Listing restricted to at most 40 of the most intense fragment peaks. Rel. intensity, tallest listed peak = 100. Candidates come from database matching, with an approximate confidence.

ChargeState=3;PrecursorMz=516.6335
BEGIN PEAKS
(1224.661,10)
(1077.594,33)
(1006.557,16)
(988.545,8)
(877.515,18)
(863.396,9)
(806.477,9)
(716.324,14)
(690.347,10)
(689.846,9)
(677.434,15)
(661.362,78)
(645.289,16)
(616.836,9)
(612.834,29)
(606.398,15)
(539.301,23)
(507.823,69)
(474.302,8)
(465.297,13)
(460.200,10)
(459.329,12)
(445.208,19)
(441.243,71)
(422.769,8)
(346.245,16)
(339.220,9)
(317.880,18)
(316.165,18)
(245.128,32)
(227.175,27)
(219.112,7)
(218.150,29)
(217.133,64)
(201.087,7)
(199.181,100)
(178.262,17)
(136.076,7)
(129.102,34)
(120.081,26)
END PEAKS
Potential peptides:
- LLPFAEAEAFLKKA 0.99
Mods: none
Formula: C75H118N16O19
Monoisotopic mass: 1546.8759 Da
Precursor error: +1.8 ppm
Bond coverage: 11 of 13
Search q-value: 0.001
Protein: MAP7 domain-containing protein 1 (MAP7D1, Q3KQU3)
Observed mass: 1546.879 Da
Order not shown by the fragments: K13-A14
Peak assignments:
120.081: F immonium
199.181: a2
201.087: internal-AE
217.133: internal-PF-CO
218.150: y2
219.112: internal-FA
227.175: b2
245.128: internal-PF
316.165: internal-PFA
339.220: y6^2
346.245: y3
441.243: y12^3
445.208: internal-PFAE
459.329: y4
539.301: y10^2
606.398: y5
612.834: y11^2
645.289: internal-PFAEAE
661.362: y12^2
677.434: y6
806.477: y7
877.515: y8
988.545: y9-H2O
1006.557: y9
1077.594: y10
1224.661: y11

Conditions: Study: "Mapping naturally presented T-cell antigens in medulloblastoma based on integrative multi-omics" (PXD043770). The sample is from Homo sapiens. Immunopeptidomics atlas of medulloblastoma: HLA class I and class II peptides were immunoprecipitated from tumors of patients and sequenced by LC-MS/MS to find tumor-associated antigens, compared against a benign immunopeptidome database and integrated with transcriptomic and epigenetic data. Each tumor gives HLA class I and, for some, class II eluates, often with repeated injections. Sample details: material: brain tumor tissue; clinical group: medulloblastoma; extract: HLA class II immunoprecipitation (Tü39 and L243). These are peptides measured without any protease digest. Tandem mass spectra were obtained on Orbitrap Fusion Lumos by means of HCD fragmentation.